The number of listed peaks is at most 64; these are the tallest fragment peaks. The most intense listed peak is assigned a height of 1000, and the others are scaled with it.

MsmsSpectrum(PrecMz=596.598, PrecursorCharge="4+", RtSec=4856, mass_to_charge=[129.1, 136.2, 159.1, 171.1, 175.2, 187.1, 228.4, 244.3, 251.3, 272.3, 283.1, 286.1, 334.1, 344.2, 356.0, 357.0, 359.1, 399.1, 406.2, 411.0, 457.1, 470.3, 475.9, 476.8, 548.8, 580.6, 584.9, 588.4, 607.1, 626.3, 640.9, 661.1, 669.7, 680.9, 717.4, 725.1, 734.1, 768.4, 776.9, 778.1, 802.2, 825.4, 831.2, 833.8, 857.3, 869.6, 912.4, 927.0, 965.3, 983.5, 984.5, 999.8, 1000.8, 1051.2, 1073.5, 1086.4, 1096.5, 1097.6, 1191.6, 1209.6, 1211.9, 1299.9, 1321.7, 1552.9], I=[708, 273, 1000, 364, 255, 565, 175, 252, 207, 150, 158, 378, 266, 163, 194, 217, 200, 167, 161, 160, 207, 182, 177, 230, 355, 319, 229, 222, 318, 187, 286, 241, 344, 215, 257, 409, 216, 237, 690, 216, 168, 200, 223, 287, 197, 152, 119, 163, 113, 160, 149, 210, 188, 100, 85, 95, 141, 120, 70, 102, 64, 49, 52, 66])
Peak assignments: 406.2 y7 2+, 912.4 y8 +T, 983.5 y9 +A, 1096.5 y10 +L, 548.8 y10 2+, 1209.6 y11 +I, 669.7 y12 2+ +Q, 1552.9 y14 +SQ, 776.9 y14 2+, 833.8 y15 2+ +L, 999.8 y18 2+ +FDA, 187.1 b2 +SV, 286.1 b3 +V, 831.2 b8, 129.1 y1-H2O, 359.1 y3-NH3, 1191.6 y11-H2O, 159.1 a2, 927.0 b18-H2O 2+ or y17 2+, 1097.6 y10 isotope
Call: SVVVFDALSQQILATLKGHTKK
Assignment confidence: firm
Modifications: none
Molecular formula: C108H183N29O31
Bonds covered: 11 of 21
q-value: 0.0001
Neutral mass: 2382.363 Da

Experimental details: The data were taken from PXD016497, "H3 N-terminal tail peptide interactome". Material from Xenopus laevis was analysed. Experimental condition: material: egg extract; extract: biotinylated H3.3 N-terminal tail peptide pull-down, streptavidin beads. enzyme=trypsin. These are HCD spectra acquired on Orbitrap Fusion. Fragment tolerance: 0.5 m/z.